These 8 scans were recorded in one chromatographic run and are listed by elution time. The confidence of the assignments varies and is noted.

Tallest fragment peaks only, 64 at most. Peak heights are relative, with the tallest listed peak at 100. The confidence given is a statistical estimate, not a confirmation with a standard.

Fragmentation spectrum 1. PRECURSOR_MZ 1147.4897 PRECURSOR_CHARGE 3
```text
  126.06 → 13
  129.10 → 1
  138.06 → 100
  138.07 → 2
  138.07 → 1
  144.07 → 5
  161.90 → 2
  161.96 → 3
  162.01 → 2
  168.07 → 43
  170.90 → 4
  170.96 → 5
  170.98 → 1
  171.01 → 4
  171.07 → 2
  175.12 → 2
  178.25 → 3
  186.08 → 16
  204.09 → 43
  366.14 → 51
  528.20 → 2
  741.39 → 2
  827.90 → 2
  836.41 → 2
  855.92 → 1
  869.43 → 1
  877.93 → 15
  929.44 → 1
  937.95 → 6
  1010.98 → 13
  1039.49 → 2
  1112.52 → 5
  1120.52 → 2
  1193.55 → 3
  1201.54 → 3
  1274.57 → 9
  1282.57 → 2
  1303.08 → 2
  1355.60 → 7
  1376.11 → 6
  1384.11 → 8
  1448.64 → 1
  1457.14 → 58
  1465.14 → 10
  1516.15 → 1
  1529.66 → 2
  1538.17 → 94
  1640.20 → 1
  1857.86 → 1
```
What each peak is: none made
Call: unidentified

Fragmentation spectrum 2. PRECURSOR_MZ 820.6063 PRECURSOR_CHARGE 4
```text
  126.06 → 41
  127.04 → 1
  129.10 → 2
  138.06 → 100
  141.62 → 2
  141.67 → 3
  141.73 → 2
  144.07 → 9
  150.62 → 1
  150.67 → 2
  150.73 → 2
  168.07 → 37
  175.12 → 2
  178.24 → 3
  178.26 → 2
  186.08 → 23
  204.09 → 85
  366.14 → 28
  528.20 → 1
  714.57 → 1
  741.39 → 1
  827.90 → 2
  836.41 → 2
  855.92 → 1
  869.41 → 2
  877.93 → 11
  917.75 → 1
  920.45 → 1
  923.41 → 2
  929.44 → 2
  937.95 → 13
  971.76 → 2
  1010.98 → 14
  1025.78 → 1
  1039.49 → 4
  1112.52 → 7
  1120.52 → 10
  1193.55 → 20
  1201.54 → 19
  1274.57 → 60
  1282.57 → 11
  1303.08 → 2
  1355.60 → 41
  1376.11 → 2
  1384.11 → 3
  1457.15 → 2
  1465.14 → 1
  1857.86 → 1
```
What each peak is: none made
Call: unassigned

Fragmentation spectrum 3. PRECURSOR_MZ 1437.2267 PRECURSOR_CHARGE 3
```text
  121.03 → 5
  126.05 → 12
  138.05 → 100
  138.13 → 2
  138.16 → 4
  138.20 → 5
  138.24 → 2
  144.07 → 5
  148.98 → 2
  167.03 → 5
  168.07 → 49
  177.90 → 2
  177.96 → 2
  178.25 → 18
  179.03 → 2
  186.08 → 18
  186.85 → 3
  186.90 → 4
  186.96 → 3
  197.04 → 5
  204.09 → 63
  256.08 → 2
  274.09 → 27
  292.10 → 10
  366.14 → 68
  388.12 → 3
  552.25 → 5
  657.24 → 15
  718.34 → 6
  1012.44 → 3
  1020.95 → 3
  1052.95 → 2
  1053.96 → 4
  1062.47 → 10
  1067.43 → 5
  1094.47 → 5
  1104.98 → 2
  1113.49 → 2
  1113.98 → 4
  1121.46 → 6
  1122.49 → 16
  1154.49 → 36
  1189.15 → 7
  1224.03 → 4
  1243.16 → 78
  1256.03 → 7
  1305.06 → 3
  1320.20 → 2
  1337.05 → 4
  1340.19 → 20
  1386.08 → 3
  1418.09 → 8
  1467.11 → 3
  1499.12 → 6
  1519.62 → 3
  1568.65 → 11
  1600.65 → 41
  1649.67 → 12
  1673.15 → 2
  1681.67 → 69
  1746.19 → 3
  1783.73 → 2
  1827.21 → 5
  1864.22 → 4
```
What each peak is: none made
Call: not identified

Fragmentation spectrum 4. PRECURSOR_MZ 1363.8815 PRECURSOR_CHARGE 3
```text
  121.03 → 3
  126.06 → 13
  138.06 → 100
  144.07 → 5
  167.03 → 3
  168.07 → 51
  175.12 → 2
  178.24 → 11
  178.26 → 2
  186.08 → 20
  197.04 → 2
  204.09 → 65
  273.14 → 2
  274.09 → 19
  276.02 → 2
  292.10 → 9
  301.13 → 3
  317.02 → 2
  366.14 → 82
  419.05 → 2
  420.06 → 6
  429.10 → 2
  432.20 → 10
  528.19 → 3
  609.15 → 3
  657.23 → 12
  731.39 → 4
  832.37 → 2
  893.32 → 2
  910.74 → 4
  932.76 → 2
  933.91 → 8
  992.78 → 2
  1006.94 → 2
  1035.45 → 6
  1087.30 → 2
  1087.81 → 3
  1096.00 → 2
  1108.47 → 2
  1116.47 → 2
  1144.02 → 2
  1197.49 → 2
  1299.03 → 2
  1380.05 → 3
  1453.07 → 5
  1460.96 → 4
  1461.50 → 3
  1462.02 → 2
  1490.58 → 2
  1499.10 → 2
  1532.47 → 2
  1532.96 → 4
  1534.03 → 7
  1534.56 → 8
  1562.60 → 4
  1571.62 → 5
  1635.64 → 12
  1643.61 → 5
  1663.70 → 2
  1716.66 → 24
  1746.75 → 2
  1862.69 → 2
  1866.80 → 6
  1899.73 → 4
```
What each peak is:
m/z 138.06: HexNAc fragment
m/z 366.14: HexHexNAc
m/z 204.09: HexNAc
m/z 168.07: HexNAc-2H2O
m/z 186.08: HexNAc-H2O
m/z 274.09: NeuAc-H2O
m/z 657.23: HexHexNAcNeuAc
m/z 432.20: y3
m/z 292.10: NeuAc
m/z 933.91: Y1^2
m/z 1866.80: Y1
m/z 1035.45: Y2^2
m/z 144.07: HexNAc fragment
m/z 731.39: y6
m/z 528.19: Hex2HexNAc
m/z 301.13: b2
m/z 273.14: a2
m/z 1006.94: Y1+Fuc^2
m/z 1116.47: b10-NH3
m/z 175.12: y1
m/z 832.37: Y0^2
m/z 1197.49: Y4^2
m/z 1108.47: Y2+Fuc^2
Call: HYTN[Glycan:HexNAc5Hex6Fuc1NeuAc1]SSQDVTVPC[Carbamidomethyl]R picked at isotope +1
Estimated confidence: fairly high
Alternatives: none found
Molecular formula: C161H258N28O92S
Cleavages seen: 4 of 13

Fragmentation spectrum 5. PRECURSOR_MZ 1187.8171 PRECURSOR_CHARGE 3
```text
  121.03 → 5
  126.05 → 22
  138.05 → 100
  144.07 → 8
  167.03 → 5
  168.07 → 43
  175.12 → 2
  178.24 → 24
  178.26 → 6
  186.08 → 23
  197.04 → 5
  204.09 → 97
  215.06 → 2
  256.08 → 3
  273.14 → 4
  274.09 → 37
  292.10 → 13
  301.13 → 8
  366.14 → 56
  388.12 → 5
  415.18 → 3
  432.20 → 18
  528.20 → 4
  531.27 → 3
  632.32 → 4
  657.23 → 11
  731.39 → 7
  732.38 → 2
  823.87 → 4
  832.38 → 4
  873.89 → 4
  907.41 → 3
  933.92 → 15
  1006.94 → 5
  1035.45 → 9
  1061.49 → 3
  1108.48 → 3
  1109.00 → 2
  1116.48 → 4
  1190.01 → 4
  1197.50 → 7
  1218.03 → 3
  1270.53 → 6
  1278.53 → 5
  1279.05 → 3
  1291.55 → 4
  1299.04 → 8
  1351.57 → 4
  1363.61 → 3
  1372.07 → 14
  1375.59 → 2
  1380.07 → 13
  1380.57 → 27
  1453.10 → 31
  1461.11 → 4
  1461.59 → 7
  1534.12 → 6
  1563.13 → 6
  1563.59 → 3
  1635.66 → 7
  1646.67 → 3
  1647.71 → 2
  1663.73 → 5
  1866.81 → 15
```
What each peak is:
m/z 138.05: HexNAc fragment
m/z 204.09: HexNAc
m/z 366.14: HexHexNAc
m/z 168.07: HexNAc-2H2O
m/z 274.09: NeuAc-H2O
m/z 186.08: HexNAc-H2O
m/z 432.20: y3
m/z 1866.81: Y1
m/z 933.92: Y1^2
m/z 292.10: NeuAc
m/z 657.23: HexHexNAcNeuAc
m/z 1035.45: Y2^2
m/z 301.13: b2
m/z 144.07: HexNAc fragment
m/z 731.39: y6
m/z 1197.50: Y4^2
m/z 1006.94: Y1+Fuc^2
m/z 1278.53: Y5^2
m/z 1663.73: Y0
m/z 1116.48: b10-NH3
m/z 273.14: a2
m/z 528.20: Hex2HexNAc
m/z 832.38: Y0^2
m/z 632.32: y5
m/z 531.27: y4
m/z 1108.48: Y2+Fuc^2
m/z 1061.49: y9
m/z 415.18: y3-NH3
m/z 175.12: y1
Call: HYTN[Glycan:HexNAc4Hex4Fuc1NeuAc1]SSQDVTVPC[Carbamidomethyl]R
Estimated confidence: fairly high
Alternatives: none found
Molecular formula: C141H225N27O77S
Cleavages seen: 7 of 13

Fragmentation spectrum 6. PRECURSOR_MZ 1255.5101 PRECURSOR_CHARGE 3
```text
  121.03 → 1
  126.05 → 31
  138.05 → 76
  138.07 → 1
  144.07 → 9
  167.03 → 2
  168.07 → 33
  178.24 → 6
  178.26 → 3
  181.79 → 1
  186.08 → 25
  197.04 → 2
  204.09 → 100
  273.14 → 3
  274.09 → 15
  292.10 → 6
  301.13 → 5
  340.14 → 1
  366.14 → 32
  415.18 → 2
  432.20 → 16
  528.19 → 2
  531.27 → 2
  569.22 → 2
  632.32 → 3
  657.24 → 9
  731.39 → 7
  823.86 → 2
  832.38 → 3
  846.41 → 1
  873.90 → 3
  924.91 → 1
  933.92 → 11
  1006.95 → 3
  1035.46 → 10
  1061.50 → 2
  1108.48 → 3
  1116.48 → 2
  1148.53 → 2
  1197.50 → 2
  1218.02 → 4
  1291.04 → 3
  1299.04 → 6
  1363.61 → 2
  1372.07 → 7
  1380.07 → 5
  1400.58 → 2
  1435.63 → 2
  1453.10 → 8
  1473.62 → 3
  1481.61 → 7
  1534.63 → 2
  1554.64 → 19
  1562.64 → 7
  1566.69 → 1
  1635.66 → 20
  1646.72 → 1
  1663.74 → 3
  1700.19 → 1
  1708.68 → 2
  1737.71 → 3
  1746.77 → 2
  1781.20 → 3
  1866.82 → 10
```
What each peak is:
m/z 204.09: HexNAc
m/z 138.05: HexNAc fragment
m/z 168.07: HexNAc-2H2O
m/z 366.14: HexHexNAc
m/z 186.08: HexNAc-H2O
m/z 432.20: y3
m/z 274.09: NeuAc-H2O
m/z 933.92: Y1^2
m/z 1035.46: Y2^2
m/z 1866.82: Y1
m/z 144.07: HexNAc fragment
m/z 657.24: HexHexNAcNeuAc
m/z 731.39: y6
m/z 292.10: NeuAc
m/z 301.13: b2
m/z 1108.48: Y2+Fuc^2
m/z 273.14: a2
m/z 1006.95: Y1+Fuc^2
m/z 1663.74: Y0
m/z 632.32: y5
m/z 832.38: Y0^2
m/z 531.27: y4
m/z 415.18: y3-NH3
m/z 1148.53: y10
m/z 1197.50: Y4^2
m/z 528.19: Hex2HexNAc
m/z 1061.50: y9
m/z 1363.61: y12
m/z 846.41: y7
Call: HYTN[Glycan:HexNAc5Hex4Fuc1NeuAc1]SSQDVTVPC[Carbamidomethyl]R
Estimated confidence: fairly high
Alternatives: none found
Molecular formula: C149H238N28O82S
Cleavages seen: 8 of 13

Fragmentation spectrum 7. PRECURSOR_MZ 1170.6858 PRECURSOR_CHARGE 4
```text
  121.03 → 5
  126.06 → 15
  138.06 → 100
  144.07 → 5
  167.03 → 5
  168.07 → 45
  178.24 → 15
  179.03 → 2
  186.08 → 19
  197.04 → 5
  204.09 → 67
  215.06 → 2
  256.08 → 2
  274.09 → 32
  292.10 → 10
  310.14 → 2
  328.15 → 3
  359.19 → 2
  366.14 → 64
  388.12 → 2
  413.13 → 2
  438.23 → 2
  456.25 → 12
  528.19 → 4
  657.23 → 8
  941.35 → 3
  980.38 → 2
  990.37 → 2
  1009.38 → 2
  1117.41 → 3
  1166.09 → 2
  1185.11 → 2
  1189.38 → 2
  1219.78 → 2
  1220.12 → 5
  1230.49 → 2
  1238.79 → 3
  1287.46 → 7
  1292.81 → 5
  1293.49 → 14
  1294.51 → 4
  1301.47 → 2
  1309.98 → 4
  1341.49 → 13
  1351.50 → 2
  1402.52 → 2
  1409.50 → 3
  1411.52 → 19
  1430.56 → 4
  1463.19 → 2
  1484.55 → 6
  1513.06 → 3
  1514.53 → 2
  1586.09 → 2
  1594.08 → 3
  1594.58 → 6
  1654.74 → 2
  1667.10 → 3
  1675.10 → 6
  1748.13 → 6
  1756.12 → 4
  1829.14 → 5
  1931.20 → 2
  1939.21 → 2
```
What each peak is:
m/z 138.06: HexNAc fragment
m/z 204.09: HexNAc
m/z 366.14: HexHexNAc
m/z 168.07: HexNAc-2H2O
m/z 274.09: NeuAc-H2O
m/z 1411.52: Y1^2
m/z 186.08: HexNAc-H2O
m/z 456.25: y4
m/z 292.10: NeuAc
m/z 657.23: HexHexNAcNeuAc
m/z 1594.58: Y3^2 isotope
m/z 1484.55: Y1+Fuc^2
m/z 1675.10: Y4^2
m/z 144.07: HexNAc fragment
m/z 1756.12: Y5^2
m/z 528.19: Hex2HexNAc
m/z 1309.98: Y0^2
m/z 1430.56: y12
m/z 1513.06: Y2^2
m/z 941.35: Y1^3
m/z 1594.08: Y3^2
m/z 359.19: y3
m/z 413.13: b3
m/z 980.38: y8
m/z 438.23: y4-H2O
m/z 1586.09: Y2+Fuc^2
m/z 310.14: internal PPD
m/z 1189.38: b11
Call: HC[Carbamidomethyl]DGN[Glycan:HexNAc4Hex5Fuc1NeuAc1]VSSC[Carbamidomethyl]GDHPSEGC[Carbamidomethyl]FC[Carbamidomethyl]PPDK picked at isotope +1
Estimated confidence: fairly high
Alternatives: none found
Molecular formula: C182H280N38O97S4
Cleavages seen: 5 of 22
Source protein: von Willebrand factor (VWF, P04275)
Residues: 2219-2241

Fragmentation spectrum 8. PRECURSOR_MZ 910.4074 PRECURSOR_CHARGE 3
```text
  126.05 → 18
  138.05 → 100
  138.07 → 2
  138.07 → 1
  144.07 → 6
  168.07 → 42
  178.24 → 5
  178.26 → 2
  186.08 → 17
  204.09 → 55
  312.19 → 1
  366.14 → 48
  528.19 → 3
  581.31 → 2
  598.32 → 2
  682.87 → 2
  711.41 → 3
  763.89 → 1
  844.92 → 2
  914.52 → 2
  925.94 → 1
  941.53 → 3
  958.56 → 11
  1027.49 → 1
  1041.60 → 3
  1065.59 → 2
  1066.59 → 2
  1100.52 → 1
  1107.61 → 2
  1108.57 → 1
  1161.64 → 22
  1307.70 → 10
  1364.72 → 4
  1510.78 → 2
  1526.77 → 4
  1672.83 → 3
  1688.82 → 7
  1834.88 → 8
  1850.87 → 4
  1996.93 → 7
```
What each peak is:
m/z 138.05: HexNAc fragment
m/z 204.09: HexNAc
m/z 366.14: HexHexNAc
m/z 168.07: HexNAc-2H2O
m/z 1161.64: Y1
m/z 186.08: HexNAc-H2O
m/z 958.56: Y0
m/z 1307.70: Y1+Fuc
m/z 1688.82: Y4
m/z 144.07: HexNAc fragment
m/z 1850.87: Y5
m/z 1364.72: Y2
m/z 1526.77: Y3
m/z 711.41: b7
m/z 528.19: Hex2HexNAc
m/z 1510.78: Y2+Fuc
m/z 598.32: b6
m/z 682.87: Y2^2
m/z 581.31: Y1^2
m/z 844.92: Y4^2
m/z 312.19: b3
m/z 925.94: Y5^2
m/z 763.89: Y3^2
Call: TPLTAN[Glycan:HexNAc4Hex5Fuc1]ITK picked at isotope +2
Estimated confidence: fairly high
Alternatives: none found
Molecular formula: C110H187N15O63
Cleavages seen: 3 of 8

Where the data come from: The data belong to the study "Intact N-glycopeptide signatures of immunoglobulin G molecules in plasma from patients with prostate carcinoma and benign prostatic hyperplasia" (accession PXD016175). Species of origin: Homo sapiens. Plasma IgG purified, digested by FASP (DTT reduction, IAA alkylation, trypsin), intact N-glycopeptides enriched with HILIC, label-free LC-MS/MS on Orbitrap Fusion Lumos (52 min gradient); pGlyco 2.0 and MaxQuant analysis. The proteins were cleaved with trypsin. Spectra from Orbitrap Fusion Lumos, fragmentation method HCD.